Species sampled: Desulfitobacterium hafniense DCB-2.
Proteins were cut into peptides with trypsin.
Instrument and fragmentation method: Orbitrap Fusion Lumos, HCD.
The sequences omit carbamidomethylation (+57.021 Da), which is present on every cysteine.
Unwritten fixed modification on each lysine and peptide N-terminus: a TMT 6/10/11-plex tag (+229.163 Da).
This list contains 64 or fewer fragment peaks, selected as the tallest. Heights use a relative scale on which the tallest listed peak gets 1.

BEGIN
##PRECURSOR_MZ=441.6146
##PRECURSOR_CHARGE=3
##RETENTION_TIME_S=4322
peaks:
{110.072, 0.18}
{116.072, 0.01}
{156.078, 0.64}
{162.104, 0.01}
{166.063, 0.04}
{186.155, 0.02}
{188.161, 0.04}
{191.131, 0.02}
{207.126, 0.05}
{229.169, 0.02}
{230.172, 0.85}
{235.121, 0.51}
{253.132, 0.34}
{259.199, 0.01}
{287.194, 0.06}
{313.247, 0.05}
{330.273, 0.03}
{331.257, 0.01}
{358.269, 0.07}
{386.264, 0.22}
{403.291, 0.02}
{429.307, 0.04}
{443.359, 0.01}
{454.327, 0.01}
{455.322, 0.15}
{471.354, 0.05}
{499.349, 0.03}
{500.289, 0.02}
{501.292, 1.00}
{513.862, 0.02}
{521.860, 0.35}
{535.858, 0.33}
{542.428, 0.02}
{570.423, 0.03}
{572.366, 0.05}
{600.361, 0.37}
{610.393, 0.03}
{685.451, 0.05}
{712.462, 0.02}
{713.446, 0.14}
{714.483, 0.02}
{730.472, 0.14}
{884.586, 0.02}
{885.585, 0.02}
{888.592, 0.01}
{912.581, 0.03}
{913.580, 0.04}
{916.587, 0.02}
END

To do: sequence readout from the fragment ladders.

A neutral mass of 1321.822 Da follows from the precursor at m/z 441.6146 with charge 3+.

y ladder, read from the C-terminal end, beginning with water plus a proton (19.018):
y1 156.078: +137.060 = H
y2 253.132: +97.054 = P
y3 610.393: +357.261 = K(+229.16)
What remains between the final y ion and the whole peptide (MH+)? 712.44 = an open gap

b ladder as read from the N-terminus, with a proton (1.007) as the base:
b1 287.194: +286.187 = G with the terminal +229.16
b2 386.264: +99.070 = V
b3 501.292: +115.028 = D
b4 600.361: +99.069 = V
b5 713.446: +113.085 = L/I
Mass difference, last b ion to MH+ minus H2O: 591.37 = an open gap

matched_peptide = GVDVLKPH; calculated_mass = 1321.812 Da. The masses do not tell L from I, so that choice is not read from the ladders.

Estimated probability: 99%
Matched peaks: 110.072 (imm H), 156.078 (y1), 230.172 (cleaved tag), 235.121 (y2-H2O), 253.132 (y2), 259.199 (a1), 287.194 (b1), 358.269 (a2), 386.264 (b2), 443.359 (int LK-CO), 455.322 (int KP), 471.354 (int LK), 501.292 (b3), 535.858 (b6^2), 570.423 (int VLK), 572.366 (a4), 600.361 (b4), 610.393 (y3), 685.451 (a5), 713.446 (b5)